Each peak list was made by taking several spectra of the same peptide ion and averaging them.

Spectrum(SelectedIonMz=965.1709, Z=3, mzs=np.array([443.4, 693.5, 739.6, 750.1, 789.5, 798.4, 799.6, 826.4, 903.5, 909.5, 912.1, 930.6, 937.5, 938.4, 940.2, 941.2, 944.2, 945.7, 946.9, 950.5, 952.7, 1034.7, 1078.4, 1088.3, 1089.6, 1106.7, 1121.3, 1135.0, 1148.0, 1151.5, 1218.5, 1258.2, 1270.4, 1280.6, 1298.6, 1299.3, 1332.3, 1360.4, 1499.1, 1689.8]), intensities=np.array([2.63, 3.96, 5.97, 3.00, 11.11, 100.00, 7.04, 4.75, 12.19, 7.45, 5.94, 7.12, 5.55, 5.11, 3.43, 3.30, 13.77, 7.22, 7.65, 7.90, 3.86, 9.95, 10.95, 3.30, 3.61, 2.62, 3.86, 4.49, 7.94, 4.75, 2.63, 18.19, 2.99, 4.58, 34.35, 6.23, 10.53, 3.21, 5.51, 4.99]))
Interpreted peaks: y6 at 693.5, y8 at 909.5, y13^2 at 750.1, y14^2 at 798.4, y16^2 at 903.5, y18^2 at 1034.7, y19^2 at 1078.4, y23^2 at 1270.4, b7 at 739.6, b8 at 826.4, b12 at 1298.6, b23^2 at 1258.2, b25^2 at 1360.4, y14-H2O^2 at 789.5, a9 at 945.7
Proposed peptide: ILQGTILSFDPLPPDTYLSESQVFGR
Estimated confidence: fairly high, 90%
Elemental formula: C133H205N31O41
Protein match: Ribosome quality control complex subunit 1 (rqc1, O13796)
Residues: 540-565
Protein's organism: Schizosaccharomyces pombe

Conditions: The sample was prepared from Schizosaccharomyces pombe. Ion dissociation was performed by CID. Low-resolution MS/MS; allow 0.5 m/z on fragment masses.